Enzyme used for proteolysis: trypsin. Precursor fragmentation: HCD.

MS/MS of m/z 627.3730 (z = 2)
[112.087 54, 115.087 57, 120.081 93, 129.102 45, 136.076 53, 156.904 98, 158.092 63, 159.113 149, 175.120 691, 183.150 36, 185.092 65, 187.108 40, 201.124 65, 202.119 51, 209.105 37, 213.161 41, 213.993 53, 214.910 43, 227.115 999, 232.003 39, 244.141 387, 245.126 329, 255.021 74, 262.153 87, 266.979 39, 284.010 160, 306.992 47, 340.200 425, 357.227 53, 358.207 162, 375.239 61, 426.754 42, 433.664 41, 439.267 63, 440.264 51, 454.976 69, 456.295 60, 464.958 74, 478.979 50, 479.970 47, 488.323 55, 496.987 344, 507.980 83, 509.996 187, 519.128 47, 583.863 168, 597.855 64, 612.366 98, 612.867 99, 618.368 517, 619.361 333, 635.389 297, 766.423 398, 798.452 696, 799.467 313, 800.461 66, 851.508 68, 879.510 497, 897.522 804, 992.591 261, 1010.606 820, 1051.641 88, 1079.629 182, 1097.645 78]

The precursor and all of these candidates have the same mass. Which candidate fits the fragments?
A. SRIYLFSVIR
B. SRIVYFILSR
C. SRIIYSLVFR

Answer B: SRIVYFILSR. Matched b and y ions: 7 for A, 18 for B and 7 for C.

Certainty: 0.99
Assigned peaks: 112.087 imm R-NH3; 120.081 imm F; 136.076 imm Y; 158.092 y1-NH3; 175.120 y1; 201.124 int LS; 213.161 int IV; 227.115 b2-NH3; 244.141 b2; 245.126 y2-NH3; 262.153 y2; 340.200 b3-NH3; 357.227 b3; 358.207 y3-NH3; 375.239 y3; 439.267 b4-NH3; 440.264 b7^2; 456.295 b4; 488.323 y4; 583.863 y9^2; 618.368 prec-H2O^2; 619.361 b5; 635.389 y5; 766.423 b6; 798.452 y6; 879.510 b7; 897.522 y7; 992.591 b8; 1010.606 y8; 1079.629 b9